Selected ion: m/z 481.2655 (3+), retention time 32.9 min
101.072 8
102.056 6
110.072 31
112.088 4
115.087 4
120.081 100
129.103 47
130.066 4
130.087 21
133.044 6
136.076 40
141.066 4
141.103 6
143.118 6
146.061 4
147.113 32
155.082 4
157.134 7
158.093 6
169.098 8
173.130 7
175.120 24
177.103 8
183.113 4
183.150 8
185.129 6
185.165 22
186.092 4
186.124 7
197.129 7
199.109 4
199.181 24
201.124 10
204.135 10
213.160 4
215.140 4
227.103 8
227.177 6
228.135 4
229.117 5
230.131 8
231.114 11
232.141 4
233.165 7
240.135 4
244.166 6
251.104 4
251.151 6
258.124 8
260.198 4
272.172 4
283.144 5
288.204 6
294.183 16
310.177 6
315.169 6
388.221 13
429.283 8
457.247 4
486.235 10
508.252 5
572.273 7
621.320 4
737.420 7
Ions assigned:
147.11: y(1) +K
204.14: y(2) +G
388.22: y(4) +PS
213.16: b(2) +VL
129.10: y(1)-H2O
130.09: y(1)-NH3
186.12: y(2)-H2O
185.17: a(2)
110.07: H immonium
120.08: F immonium
133.04: C(cam) immonium
Likeliest peptide: VLGFC[Carbamidomethyl]HLNLPSGK
Match confidence: 90%
PTMs: carbamidomethylation on C5 | Formula: C65H104N18O17S | Calculated monoisotopic mass: 1440.7548 Da | Precursor mass error: +13.8 ppm | Bond coverage: 4 of 12 | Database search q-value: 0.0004 | Residues the ladder does not order: V1-L2, G3-L9, P10-S11

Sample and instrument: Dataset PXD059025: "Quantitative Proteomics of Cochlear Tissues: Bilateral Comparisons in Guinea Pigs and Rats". Species listed for the study: Rattus norvegicus and Cavia porcellus. The sample: run type: fraction series; material: cochlea (whole tissue); health: healthy; extract: SDS-PAGE in-gel trypsin digest; fraction: gel slice 3. The protease used was trypsin. For these measurements the instrument was Q Exactive and fragmentation was done by HCD.